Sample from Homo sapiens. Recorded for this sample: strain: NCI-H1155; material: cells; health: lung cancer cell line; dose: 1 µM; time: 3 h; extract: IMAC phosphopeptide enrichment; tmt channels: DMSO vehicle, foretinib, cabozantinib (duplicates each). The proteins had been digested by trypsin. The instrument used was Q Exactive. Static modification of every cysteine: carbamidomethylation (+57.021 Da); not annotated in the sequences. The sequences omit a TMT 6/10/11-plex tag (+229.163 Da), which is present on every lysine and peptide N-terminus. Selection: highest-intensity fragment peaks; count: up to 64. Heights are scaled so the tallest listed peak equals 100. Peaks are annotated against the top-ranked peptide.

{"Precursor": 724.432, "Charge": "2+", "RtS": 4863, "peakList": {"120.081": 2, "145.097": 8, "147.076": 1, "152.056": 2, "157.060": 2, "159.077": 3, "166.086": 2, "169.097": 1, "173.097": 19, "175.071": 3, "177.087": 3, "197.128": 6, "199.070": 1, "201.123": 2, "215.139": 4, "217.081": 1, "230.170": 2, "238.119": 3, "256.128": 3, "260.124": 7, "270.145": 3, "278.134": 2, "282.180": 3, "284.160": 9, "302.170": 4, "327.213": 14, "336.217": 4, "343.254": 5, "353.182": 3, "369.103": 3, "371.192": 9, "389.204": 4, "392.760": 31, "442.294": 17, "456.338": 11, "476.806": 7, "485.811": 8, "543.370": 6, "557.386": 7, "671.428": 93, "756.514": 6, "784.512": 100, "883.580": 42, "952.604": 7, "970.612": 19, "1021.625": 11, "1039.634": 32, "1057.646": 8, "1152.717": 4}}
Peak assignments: 177.087 y2, 278.134 y3, 343.254 b1, 456.338 b2, 543.370 b3, 671.428 b4, 784.512 b5, 883.580 b6, 970.612 b7, 1057.646 b8, 159.077 y2-H2O, 260.124 y3-H2O, 952.604 b7-H2O, 1039.634 b8-H2O, 1152.717 b9-H2O, 756.514 a5, 147.076 int(SS-CO), 157.060 int(SS-H2O), 175.071 int(SS), 197.128 int(IT-H2O), 201.123 int(IS), 215.139 int(IT), 284.160 int(SIT-H2O), 302.170 int(SIT), 389.204 int(SSIT), 230.170 intact tag
Possible sequences:
1. LISQIVSSITAS (99%)
PTMs: only the fixed ones | Elemental formula: C61[13C]4H115N14[15N]O21 | Calculated monoisotopic mass: 1446.8496 Da | Explained intensity: 71% | Measured neutral mass: 1446.849 Da | Termini: one end was not made by the enzyme | Residues the ladder does not order: A11-S12